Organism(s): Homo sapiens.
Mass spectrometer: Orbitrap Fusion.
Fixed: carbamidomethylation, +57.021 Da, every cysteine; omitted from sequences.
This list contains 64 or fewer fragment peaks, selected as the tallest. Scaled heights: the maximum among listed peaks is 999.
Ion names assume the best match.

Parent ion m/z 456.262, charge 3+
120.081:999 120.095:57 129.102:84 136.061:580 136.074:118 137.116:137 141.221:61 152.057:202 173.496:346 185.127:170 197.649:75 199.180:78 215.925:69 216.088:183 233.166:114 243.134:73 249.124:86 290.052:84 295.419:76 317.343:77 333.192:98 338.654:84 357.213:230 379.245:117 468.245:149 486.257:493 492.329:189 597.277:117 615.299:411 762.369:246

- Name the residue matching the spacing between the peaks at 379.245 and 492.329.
  The residue matching the gap of 113.084 is leucine or isoleucine (L/I), residue mass 113.084.

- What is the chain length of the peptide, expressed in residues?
  11 residues.

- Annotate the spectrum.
  y1 +R(+10.01)	185.127
y3 +TA	357.213
y4 +E	486.257
y5 +E	615.299
y6 +F	762.369
b3 +LK(+8.01)E	379.245
b4 +L	492.329
y4-H2O	468.245
internal EL	243.134
imm. F	120.081

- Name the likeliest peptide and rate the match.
  LK(+8.01)ELIFEETAR(+10.01)
Confidence in the match: very strong

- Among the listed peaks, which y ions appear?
  y1, y3, y4, y5 and y6.

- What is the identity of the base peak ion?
  m/z 120.081: imm. F, the immonium ion of phenylalanine.